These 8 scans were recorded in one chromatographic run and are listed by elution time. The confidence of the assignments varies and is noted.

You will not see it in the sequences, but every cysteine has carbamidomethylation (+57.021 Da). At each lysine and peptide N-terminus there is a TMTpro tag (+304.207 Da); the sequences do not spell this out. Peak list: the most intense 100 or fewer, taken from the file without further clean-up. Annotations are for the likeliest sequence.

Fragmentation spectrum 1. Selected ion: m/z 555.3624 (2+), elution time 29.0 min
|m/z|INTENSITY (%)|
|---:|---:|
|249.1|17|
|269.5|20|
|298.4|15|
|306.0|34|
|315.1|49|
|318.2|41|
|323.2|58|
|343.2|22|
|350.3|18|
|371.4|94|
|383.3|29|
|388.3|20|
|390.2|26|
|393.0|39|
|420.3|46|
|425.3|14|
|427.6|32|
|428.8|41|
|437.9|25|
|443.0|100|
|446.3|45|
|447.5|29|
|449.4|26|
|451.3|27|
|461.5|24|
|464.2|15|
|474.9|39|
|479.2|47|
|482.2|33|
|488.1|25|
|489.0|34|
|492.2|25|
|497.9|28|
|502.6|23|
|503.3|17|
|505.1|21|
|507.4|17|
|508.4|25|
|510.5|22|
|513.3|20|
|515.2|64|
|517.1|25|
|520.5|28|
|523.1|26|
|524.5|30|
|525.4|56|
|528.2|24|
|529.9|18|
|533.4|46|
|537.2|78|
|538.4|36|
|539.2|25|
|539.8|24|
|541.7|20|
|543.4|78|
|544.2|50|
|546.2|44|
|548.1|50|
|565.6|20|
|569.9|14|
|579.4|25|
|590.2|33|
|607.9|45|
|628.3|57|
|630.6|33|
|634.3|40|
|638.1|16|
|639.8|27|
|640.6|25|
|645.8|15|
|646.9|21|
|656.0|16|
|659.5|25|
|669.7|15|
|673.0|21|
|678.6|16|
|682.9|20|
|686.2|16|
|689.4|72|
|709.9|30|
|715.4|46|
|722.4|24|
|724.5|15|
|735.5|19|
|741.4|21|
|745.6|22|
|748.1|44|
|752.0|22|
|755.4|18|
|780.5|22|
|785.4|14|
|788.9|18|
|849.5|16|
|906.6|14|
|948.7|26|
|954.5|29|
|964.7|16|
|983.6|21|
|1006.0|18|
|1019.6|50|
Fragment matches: none made
Top hit: no reliable match
Precursor neutral mass: 1108.710 Da

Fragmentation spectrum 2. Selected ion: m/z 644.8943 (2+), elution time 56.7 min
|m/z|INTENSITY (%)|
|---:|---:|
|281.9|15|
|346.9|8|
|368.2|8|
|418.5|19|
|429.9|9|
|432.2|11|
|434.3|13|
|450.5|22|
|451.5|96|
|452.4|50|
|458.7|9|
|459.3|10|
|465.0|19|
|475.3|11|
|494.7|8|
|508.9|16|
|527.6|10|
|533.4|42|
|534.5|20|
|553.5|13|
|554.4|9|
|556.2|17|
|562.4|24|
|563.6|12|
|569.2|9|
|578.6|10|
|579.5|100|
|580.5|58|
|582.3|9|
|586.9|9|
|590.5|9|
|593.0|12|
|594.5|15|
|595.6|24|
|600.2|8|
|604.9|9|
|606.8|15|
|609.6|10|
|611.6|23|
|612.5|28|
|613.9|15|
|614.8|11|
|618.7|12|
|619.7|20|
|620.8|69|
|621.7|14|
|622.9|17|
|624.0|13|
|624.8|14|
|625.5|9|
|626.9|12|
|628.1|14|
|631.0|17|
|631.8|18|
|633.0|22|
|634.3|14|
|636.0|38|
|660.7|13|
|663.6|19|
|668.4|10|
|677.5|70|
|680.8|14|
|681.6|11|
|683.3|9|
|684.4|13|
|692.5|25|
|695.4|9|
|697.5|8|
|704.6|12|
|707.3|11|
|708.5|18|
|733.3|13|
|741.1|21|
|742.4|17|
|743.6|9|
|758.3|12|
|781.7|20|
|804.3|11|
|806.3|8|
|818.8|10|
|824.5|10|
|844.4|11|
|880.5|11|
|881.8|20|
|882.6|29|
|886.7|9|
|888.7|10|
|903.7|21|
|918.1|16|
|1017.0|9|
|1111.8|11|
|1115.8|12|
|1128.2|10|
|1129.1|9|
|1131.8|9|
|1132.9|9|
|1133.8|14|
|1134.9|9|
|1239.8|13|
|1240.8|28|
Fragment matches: none made
Top hit: no peptide assigned
Precursor neutral mass: 1287.774 Da

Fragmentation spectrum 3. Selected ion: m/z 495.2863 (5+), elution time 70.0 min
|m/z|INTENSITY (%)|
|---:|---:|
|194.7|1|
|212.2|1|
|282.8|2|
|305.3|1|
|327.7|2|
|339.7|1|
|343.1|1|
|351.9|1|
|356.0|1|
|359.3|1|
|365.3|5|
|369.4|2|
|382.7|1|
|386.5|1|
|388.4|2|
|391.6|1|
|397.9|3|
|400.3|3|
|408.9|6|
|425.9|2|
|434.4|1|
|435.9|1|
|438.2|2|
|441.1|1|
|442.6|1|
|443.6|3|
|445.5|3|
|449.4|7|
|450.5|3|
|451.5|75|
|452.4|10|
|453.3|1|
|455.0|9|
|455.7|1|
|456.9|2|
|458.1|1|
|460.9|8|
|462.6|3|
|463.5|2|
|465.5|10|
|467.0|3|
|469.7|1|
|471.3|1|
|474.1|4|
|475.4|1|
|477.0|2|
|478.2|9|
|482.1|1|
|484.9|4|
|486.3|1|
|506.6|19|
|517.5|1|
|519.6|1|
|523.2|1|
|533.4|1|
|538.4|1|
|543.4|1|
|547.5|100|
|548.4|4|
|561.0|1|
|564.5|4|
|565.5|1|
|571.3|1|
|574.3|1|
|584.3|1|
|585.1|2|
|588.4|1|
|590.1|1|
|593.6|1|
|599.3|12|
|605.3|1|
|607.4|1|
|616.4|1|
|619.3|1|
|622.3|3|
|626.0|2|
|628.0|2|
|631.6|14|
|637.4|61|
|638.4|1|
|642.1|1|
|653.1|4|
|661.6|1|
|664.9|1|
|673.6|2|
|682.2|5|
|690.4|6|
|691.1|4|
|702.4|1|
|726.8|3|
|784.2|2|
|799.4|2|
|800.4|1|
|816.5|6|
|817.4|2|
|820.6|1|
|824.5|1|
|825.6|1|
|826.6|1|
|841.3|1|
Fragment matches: 451.5 (y1 +K) | 564.5 (y2 +I) | 690.4 (y9++) | 369.4 (b1++ +K) | 397.9 (b2++ +G) | 547.5 (b5++ +EGL) | 653.1 (b7++ +PN) | 452.4 (y1 iso1) | 565.5 (y2 iso1)
Top hit: KGEGLPNFDNNNIK
How sure: very likely, 90%
Also possible: none
Error: -0.1 ppm
Intensity explained: 42%
From protein: DnaJ homolog subfamily B member 11 (DNAJB11, Q9UBS4)
Protein's organism: Homo sapiens
Precursor neutral mass: 2471.395 Da
Stretches of unproven order: E3-L5, P6-N7, F8-N12

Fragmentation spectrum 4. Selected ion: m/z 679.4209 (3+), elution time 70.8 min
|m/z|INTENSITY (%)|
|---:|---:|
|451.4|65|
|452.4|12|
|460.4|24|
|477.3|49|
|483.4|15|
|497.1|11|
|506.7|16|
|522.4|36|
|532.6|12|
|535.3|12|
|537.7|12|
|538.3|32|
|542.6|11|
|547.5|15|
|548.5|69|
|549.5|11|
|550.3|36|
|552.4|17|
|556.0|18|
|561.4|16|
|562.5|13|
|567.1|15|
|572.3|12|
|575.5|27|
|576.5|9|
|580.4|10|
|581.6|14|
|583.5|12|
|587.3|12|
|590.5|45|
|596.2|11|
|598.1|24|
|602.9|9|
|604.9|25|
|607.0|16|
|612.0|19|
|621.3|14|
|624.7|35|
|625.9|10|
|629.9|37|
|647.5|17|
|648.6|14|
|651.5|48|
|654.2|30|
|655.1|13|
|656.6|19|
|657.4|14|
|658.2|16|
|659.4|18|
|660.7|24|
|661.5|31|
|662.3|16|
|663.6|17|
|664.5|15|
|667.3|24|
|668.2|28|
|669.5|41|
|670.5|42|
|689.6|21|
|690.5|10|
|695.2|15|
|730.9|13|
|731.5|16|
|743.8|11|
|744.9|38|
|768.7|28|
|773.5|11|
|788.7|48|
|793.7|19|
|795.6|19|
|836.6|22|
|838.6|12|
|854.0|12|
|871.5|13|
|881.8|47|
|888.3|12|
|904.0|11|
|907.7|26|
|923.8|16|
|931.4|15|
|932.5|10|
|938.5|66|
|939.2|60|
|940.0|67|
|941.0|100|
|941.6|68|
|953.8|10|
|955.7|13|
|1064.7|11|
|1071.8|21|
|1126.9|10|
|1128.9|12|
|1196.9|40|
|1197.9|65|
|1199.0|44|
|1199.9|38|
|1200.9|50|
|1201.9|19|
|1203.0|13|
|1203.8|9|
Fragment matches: none made
Top hit: not identified
Precursor neutral mass: 2035.241 Da

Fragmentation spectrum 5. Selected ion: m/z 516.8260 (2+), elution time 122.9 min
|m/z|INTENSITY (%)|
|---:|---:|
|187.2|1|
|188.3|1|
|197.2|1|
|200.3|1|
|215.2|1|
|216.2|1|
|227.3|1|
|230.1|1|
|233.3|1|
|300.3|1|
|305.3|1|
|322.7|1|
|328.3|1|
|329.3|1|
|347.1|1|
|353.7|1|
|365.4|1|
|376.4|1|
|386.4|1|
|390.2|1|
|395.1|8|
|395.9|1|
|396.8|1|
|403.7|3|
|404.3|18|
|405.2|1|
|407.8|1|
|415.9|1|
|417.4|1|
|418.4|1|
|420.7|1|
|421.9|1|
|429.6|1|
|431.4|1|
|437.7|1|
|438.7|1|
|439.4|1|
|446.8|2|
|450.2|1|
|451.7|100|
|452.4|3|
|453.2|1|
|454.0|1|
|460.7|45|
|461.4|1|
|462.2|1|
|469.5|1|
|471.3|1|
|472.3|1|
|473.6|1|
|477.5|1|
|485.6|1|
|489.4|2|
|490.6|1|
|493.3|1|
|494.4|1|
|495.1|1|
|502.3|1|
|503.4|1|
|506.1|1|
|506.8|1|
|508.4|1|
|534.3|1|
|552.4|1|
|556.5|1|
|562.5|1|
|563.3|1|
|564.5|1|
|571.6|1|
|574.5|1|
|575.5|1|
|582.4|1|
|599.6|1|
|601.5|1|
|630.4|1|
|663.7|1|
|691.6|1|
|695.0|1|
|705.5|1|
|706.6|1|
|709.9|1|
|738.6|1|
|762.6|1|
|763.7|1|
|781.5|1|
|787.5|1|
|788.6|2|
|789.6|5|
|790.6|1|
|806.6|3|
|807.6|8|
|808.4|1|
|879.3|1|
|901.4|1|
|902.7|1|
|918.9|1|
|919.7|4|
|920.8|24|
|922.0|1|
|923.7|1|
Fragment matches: none made
Top hit: unassigned
Precursor neutral mass: 1031.637 Da

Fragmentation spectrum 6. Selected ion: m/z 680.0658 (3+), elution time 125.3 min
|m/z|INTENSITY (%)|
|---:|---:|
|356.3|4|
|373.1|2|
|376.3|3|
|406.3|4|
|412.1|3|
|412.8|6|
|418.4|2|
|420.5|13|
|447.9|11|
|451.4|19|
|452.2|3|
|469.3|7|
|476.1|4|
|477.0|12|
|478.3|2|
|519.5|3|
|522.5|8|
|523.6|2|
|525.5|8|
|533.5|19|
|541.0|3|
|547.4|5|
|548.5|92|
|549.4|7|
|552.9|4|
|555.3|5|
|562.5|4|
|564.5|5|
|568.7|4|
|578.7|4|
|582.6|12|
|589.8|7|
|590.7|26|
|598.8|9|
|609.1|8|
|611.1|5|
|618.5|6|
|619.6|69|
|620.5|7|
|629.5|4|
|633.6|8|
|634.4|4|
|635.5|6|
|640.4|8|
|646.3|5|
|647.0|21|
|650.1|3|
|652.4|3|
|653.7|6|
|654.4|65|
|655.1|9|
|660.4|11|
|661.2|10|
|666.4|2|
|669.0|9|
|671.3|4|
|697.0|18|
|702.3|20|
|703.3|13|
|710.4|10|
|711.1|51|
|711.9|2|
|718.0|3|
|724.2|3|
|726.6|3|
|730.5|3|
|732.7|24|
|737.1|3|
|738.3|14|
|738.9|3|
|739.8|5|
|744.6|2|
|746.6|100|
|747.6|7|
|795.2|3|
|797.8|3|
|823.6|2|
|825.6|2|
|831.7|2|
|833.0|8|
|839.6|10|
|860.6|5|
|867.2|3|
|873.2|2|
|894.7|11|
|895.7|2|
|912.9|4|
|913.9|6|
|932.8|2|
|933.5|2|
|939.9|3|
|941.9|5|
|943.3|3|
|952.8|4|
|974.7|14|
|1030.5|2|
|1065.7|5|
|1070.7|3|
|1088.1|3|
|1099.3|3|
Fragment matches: none made
Top hit: no peptide assigned
Precursor neutral mass: 2037.176 Da

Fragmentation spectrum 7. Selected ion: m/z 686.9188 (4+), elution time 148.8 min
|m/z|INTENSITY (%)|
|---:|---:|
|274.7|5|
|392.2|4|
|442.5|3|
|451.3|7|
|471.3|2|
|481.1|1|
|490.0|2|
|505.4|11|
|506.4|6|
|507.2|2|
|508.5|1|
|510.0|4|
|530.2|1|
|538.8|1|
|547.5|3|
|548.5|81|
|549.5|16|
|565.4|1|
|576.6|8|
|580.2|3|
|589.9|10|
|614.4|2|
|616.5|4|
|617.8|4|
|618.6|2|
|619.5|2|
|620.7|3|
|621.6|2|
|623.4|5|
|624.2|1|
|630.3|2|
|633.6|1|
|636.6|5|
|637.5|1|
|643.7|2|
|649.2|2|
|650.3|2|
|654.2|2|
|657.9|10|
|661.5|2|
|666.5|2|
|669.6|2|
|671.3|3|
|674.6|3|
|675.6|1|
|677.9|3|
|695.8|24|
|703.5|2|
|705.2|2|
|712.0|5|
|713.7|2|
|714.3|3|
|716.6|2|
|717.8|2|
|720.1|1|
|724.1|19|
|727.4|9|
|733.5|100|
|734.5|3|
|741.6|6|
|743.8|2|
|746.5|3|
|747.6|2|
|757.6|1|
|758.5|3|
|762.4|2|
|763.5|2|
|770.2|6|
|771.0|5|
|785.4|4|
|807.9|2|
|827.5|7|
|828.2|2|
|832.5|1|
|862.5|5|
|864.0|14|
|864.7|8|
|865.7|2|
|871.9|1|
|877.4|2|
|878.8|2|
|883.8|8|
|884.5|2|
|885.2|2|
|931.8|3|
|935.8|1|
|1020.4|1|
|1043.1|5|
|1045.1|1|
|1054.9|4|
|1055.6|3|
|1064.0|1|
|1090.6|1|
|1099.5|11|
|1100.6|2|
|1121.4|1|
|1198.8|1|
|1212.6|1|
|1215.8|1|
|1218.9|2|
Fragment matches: none made
Top hit: not identified
Precursor neutral mass: 2743.646 Da

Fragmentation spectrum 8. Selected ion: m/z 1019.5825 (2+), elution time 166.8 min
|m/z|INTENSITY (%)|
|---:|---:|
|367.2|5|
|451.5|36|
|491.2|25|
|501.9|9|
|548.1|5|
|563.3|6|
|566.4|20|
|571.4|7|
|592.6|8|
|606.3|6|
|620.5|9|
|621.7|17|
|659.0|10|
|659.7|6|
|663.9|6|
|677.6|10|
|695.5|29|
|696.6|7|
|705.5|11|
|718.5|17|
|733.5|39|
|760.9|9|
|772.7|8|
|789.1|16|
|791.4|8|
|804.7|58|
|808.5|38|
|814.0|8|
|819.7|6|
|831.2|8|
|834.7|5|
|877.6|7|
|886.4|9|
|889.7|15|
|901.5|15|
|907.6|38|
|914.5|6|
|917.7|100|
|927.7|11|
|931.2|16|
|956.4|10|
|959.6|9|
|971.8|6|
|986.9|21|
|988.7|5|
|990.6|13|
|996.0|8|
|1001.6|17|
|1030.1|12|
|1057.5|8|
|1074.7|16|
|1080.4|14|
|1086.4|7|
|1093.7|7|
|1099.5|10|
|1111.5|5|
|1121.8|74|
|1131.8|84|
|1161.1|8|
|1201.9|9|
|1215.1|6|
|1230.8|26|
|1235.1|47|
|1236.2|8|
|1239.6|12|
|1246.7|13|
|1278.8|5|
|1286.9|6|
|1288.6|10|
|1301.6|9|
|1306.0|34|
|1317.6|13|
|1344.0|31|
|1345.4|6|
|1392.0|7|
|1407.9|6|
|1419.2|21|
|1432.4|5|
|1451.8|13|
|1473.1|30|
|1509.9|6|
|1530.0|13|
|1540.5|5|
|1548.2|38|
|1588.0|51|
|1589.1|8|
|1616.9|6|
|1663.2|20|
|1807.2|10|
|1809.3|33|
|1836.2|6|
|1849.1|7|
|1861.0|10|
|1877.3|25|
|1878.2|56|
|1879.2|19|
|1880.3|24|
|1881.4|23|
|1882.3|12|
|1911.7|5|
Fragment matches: none made
Top hit: unidentified
Precursor neutral mass: 2037.150 Da

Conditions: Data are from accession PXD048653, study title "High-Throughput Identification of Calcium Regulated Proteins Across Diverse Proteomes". Origin (species): Homo sapiens. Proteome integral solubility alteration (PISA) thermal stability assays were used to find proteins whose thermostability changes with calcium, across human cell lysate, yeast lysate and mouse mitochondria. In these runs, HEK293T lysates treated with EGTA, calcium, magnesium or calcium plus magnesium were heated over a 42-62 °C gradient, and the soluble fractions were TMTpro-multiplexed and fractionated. Recorded for this sample: strain: HEK293T; material: cell lysate, soluble fraction after heating; treatment: thermal gradient 42-62 °C (PISA). The digest was prepared with trypsin. MS2 spectra: CID, acquired on Orbitrap Eclipse. Fragment masses are of low resolution, good to about 0.5 m/z.